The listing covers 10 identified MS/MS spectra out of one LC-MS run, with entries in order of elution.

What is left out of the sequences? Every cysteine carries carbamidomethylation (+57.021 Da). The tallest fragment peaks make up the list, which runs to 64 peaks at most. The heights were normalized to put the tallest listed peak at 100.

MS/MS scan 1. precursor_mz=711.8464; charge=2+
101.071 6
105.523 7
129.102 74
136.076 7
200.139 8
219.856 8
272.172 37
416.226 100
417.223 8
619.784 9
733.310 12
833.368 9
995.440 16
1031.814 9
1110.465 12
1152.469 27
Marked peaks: 416.23 y4, 733.31 y7, 995.44 y9, 1110.47 y10, 619.78 y11(2+), 200.14 int. AK, 136.08 imm Y
Top candidate: IAKDYVDSDPSGR
Assignment confidence: strong, 90%
Precursor error: -0.3 ppm
Intensity explained: 47%
Cleavages seen: 5 of 12
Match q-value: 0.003

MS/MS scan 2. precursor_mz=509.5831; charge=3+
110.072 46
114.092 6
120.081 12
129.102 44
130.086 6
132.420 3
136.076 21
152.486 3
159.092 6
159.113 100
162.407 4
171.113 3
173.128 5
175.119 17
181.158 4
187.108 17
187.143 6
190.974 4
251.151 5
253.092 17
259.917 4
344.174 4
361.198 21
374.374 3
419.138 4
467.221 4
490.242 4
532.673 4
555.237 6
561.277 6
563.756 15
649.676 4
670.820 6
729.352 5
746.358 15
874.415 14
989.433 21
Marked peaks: 175.12 y1, 361.20 y2, 490.24 y3, 561.28 y4, 746.36 y6, 874.42 y7, 563.76 y9(2+), 670.82 y11(2+), 187.11 b2, 344.17 y2-17, 555.24 y9-17(2+), 159.11 a2, 251.15 int. LH, 253.09 int. HD, 110.07 imm H, 159.09 imm W
Top candidate: SVTLHDQGQAEWR
Assignment confidence: very strong, 99%
Precursor error: +0.1 ppm
Intensity explained: 64%
Cleavages seen: 8 of 12
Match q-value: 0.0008

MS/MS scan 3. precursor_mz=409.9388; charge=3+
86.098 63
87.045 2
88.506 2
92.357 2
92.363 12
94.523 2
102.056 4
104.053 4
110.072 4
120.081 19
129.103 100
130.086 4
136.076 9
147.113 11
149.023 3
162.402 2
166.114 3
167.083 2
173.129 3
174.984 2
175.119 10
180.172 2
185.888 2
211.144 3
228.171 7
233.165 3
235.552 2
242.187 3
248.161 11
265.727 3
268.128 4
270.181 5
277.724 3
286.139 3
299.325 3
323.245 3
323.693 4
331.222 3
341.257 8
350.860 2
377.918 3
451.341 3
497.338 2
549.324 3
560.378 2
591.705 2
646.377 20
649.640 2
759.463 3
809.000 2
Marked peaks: 147.11 y1, 248.16 y2, 549.32 y5, 646.38 y6, 323.69 y6(2+), 759.46 y7, 242.19 b2, 341.26 b3, 129.10 y1-18, 130.09 y1-17, 323.25 b3-18, 451.34 b4-18, 268.13 int. PST-18, 286.14 int. PST, 86.10 imm L/I
Top candidate: LKVKIPSTITK
Assignment confidence: very strong, 99%
Precursor error: -1.3 ppm
Intensity explained: 64%
Cleavages seen: 7 of 10
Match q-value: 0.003

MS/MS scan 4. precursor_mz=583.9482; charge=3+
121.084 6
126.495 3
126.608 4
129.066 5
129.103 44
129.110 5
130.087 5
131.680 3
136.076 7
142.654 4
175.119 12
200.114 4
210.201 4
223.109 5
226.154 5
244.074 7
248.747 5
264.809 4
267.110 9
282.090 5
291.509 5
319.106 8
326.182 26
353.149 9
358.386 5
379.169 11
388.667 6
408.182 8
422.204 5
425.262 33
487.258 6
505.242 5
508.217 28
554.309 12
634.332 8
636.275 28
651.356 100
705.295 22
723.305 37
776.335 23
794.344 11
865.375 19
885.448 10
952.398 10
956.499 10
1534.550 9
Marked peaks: 175.12 y1, 425.26 y3, 554.31 y4, 651.36 y5, 326.18 y5(2+), 885.45 y7, 956.50 y8, 379.17 b3, 508.22 b4, 636.28 b5, 723.31 b6, 794.34 b7, 865.38 b8, 952.40 b9, 634.33 y5-17, 705.30 b6-18, 353.15 b6-18(2+), 776.34 b7-18, 388.67 b7-18(2+), 267.11 int. HE
Top candidate: (+42.01)-AQHEQSAASFPEHIR
Assignment confidence: very strong, 99%
Precursor error: -0.2 ppm
Intensity explained: 71%
Cleavages seen: 11 of 14
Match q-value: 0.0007

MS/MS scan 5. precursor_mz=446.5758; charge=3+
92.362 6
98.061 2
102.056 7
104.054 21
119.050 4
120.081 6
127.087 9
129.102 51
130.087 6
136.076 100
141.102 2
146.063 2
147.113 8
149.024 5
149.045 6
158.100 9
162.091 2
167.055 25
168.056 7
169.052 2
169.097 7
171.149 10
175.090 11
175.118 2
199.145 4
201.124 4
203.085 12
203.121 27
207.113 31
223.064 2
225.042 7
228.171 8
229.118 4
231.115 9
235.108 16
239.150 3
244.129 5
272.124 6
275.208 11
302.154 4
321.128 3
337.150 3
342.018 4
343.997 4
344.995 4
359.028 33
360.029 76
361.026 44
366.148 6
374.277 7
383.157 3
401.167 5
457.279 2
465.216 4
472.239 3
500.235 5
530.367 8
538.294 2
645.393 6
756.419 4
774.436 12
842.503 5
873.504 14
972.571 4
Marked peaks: 147.11 y1, 275.21 y2, 374.28 y3, 530.37 y5, 645.39 y6, 774.44 y7, 873.50 y8, 972.57 y9, 235.11 b2, 366.15 b3, 465.22 b4, 129.10 y1-18, 130.09 y1-17, 756.42 y7-18, 207.11 a2, 272.12 int. DGV, 302.15 int. AMV, 401.17 int. VEDG, 102.06 imm E, 104.05 imm M, 136.08 imm Y
Top candidate: YAMVVEDGVVKK
Assignment confidence: very strong, 99%
Precursor error: -0.4 ppm
Intensity explained: 46%
Cleavages seen: 9 of 11
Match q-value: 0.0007
Protein: Peroxiredoxin-5 (LOC106563481, A0A1S3L0Y0)

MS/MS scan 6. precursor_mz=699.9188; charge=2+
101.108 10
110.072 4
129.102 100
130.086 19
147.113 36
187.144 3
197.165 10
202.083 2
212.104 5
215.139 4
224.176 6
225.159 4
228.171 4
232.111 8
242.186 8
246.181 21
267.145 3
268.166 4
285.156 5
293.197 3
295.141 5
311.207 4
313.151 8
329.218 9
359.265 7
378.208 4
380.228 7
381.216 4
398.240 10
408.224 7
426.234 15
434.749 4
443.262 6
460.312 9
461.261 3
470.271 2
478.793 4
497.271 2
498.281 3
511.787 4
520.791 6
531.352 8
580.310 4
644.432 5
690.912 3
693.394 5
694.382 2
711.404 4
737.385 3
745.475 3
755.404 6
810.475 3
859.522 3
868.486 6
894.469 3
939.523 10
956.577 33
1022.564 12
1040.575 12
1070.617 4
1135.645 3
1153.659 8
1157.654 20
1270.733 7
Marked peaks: 147.11 y1, 246.18 y2, 359.27 y3, 460.31 y4, 531.35 y5, 644.43 y6, 745.48 y7, 859.52 y8, 956.58 y9, 478.79 y9(2+), 1070.62 y10, 1157.65 y11, 1270.73 y12, 242.19 b2, 329.22 b3, 443.26 b4, 755.40 b7, 378.21 b7(2+), 868.49 b8, 434.75 b8(2+), 939.52 b9, 470.27 b9(2+), 1040.58 b10, 520.79 b10(2+), 1153.66 b11, 129.10 y1-18, 130.09 y1-17, 228.17 y2-18, 224.18 b2-18, 225.16 b2-17, 311.21 b3-18, 426.23 b4-17, 737.39 b7-18, 461.26 b9-18(2+), 1022.56 b10-18, 511.79 b10-18(2+), 1135.65 b11-18, 101.11 a1, 690.91 p-18(2+), 187.14 int. TL-28, 202.08 int. SN, 212.10 int. NP, 215.14 int. TL, 295.14 int. PNT-18, 313.15 int. PNT, 497.27 int. PNTLA
Top candidate: KLSNPNTLATLVK
Assignment confidence: very strong, 99%
Precursor error: -0.8 ppm
Intensity explained: 84%
Cleavages seen: 12 of 12
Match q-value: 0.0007

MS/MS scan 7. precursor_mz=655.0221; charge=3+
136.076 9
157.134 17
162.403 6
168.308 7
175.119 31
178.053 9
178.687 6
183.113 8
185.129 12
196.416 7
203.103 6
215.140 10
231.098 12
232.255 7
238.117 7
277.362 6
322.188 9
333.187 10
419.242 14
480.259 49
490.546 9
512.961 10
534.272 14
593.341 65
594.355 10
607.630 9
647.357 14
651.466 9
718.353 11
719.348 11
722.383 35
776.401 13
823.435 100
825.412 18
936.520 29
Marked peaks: 175.12 y1, 333.19 y3, 480.26 y4, 593.34 y5, 722.38 y6, 823.44 y7, 936.52 y8, 185.13 b2, 157.13 a2, 203.10 int. TT, 215.14 int. TL, 231.10 int. TE
Top candidate: AIKGPGTTEATLTEIFASR
Assignment confidence: strong, 90%
Precursor error: +1.2 ppm
Intensity explained: 63%
Cleavages seen: 8 of 18
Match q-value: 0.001
Protein: Annexin (ANXA3, B5X999)

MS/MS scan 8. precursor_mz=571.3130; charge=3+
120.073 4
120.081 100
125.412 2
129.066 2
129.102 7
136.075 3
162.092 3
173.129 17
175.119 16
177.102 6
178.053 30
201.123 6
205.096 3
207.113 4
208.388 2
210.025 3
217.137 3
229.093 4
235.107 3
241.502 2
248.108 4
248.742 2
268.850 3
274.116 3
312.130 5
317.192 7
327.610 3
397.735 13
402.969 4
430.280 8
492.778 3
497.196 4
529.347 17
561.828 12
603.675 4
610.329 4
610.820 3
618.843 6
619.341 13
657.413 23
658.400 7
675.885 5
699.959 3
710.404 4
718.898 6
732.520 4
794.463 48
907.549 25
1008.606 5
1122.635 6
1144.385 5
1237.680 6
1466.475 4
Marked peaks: 175.12 y1, 317.19 y3, 430.28 y4, 529.35 y5, 657.41 y6, 794.46 y7, 397.74 y7(2+), 907.55 y8, 1008.61 y9, 1122.64 y10, 561.83 y10(2+), 618.84 y11(2+), 718.90 y13(2+), 129.07 b2, 610.33 y11-17(2+), 173.13 int. SL-28, 177.10 int. GF-28, 201.12 int. SL, 205.10 int. GF, 207.11 int. FS-28, 229.09 int. NN, 235.11 int. FS, 120.08 imm F
Top candidate: AGFSLNNTLHQVLAAR
Assignment confidence: very strong, 99%
Precursor error: +0.4 ppm
Intensity explained: 69%
Cleavages seen: 12 of 15
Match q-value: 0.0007
Protein: calpain-2 (LOC106589959, A0A1S3Q7N2)

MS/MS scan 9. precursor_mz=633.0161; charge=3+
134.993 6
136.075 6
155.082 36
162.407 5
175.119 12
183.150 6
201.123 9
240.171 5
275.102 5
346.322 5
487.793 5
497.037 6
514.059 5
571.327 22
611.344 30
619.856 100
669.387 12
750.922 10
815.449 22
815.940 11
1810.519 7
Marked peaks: 175.12 y1, 571.33 y10(2+), 619.86 y11(2+), 669.39 y12(2+), 750.92 y13(2+), 815.45 y14(2+), 155.08 b2, 611.34 y11-17(2+), 240.17 a3, 136.08 imm Y
Top candidate: GPIEYVPPAAVEVMLRR
Assignment confidence: strong, 90%
Precursor error: -1.4 ppm
Intensity explained: 78%
Cleavages seen: 7 of 16
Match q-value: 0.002

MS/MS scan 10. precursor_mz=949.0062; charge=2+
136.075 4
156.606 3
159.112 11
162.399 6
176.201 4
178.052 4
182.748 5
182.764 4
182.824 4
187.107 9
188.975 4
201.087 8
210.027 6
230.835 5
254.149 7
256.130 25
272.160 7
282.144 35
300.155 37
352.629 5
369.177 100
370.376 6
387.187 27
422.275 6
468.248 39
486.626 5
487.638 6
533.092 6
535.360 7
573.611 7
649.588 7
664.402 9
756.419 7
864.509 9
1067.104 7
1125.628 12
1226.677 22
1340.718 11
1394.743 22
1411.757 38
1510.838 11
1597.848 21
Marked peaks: 422.28 y3, 535.36 y4, 664.40 y5, 1125.63 y9, 1226.68 y10, 1340.72 y11, 1411.76 y12, 1597.85 y14, 201.09 b2, 300.16 b3, 387.19 b4, 282.14 b3-18, 369.18 b4-18, 468.25 b5-18, 272.16 a3, 159.11 int. SV-28, 187.11 int. SV
Top candidate: (+42.01)-ASVSVANTNFSLELFKK
Assignment confidence: very strong, 99%
Precursor error: -0.8 ppm
Intensity explained: 69%
Cleavages seen: 10 of 16
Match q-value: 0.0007

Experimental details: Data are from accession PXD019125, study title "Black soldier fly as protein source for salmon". Organism of origin: Salmo salar. The study tested how diets with graded levels of black soldier fly larvae meal or paste, replacing part of the protein of a fishmeal and plant protein control diet, affect gut health, immune response and the skin mucus proteome of pre-smolt Atlantic salmon. Seven diets (two controls, three larvae meal levels, two larvae paste levels) were fed to triplicate tanks for seven weeks, and skin mucus from three fish per diet was analysed by label-free proteomics. Experimental condition: material: skin mucus; time: 7 weeks of feeding. Proteolytic enzyme: trypsin. Fragmentation: HCD; instrument: Q Exactive.